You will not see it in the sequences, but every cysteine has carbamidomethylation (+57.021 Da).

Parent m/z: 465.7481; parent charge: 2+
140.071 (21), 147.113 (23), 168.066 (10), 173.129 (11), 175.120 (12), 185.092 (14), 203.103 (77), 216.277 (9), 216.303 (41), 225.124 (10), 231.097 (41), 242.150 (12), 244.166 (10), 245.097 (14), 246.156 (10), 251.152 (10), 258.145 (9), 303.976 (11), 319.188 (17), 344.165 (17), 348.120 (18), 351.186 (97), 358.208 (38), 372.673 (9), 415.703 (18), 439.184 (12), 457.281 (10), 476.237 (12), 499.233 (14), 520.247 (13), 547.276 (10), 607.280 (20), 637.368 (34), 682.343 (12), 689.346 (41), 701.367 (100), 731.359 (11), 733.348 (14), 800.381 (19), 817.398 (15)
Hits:
#1 LQGEADAVK: 35%
#2 LQDIQGEK: 30%
Peak labels for the first candidate:
ion	m/z
y1	147.113
b2-NH3	225.124
b2	242.150
y7	689.346
y8-NH3	800.381
y8	817.398

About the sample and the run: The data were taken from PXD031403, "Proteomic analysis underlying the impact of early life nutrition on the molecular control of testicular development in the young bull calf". Source organism: Bos taurus. Conditions of this sample: material: testes parenchyma. Digest: trypsin. The instrument was Q Exactive, and the fragmentation method was HCD.